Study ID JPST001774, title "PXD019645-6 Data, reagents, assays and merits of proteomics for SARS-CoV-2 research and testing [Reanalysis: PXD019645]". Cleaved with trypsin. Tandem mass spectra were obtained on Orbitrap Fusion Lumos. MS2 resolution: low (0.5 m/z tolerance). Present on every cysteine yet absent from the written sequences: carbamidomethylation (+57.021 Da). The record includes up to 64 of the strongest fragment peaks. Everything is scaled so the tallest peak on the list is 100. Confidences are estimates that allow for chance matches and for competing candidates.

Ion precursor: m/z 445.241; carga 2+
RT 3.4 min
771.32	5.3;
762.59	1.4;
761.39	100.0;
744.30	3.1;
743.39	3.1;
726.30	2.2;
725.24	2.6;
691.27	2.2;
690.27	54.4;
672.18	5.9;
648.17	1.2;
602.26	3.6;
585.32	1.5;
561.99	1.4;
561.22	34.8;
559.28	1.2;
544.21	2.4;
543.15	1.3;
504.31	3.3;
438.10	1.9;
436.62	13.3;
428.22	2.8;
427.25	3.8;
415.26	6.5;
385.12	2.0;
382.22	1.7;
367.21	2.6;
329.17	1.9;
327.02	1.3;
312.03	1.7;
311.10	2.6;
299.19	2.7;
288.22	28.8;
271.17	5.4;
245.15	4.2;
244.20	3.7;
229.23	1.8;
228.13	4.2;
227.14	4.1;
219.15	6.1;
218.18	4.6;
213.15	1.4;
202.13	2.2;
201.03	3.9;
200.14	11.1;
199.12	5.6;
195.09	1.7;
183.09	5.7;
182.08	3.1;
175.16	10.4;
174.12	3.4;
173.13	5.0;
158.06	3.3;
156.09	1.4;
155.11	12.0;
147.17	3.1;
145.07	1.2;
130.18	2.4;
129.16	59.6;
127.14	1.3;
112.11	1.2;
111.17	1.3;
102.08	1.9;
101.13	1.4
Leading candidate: KAESEGLR (secure, 98%)
Mods: none | Calculated monoisotopic mass: 888.4665 Da | Bond coverage: 5 of 7 | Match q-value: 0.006 | Precursor neutral mass: 888.467 Da
Annotated peaks: {"y1": 175.16, "y2": 288.22, "y5": 561.22, "y6": 690.27, "y7": 761.39, "b2": 200.14, "b6": 602.26, "y1-NH3": 158.06, "y2-NH3": 271.17, "y5-NH3": 544.21, "y7-H2O": 743.39, "b2-H2O": 182.08, "b2-NH3": 183.09, "b3-H2O": 311.10, "y6 iso1": 691.27}